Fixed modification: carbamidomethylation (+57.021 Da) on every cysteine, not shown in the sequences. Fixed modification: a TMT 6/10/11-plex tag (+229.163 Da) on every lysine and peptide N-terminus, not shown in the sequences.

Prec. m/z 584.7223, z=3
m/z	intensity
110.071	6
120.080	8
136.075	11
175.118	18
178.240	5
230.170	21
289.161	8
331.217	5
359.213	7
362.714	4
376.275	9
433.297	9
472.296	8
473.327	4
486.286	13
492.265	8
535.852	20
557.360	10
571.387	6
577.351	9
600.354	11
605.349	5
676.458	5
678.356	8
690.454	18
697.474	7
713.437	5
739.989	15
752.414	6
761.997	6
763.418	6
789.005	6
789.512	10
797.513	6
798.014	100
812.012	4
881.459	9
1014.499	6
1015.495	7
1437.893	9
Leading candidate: ELQLKVPLVVR
Estimated confidence: high, 99%
Mods: only the fixed ones
Chemical formula: C76[13C]8H148N18[15N]2O19
Monoisotopic mass: 1751.1439 Da
Error: +0.7 ppm
Explained intensity: 31%
Bond coverage: 8 of 10
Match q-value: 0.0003
From protein: Succinate--CoA ligase [ADP-forming] subunit beta, mitochondrial (SUCLG2, A0ABI7W6B3)
Taxon: Felis catus
Residues whose order the peaks leave open: V6-L8
Peak identities: 175.118 y1, 230.170 tag ion, 331.217 a1, 359.213 b1, 472.296 b2, 535.852 b5++, 600.354 b3, 690.454 b8++, 697.474 y10++, 713.437 b4, 739.989 b9++

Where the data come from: Sample organism: Felis catus. Sample conditions: material: kidney medulla. Peptides were generated by digestion with trypsin. Source instrument: Orbitrap Fusion Lumos.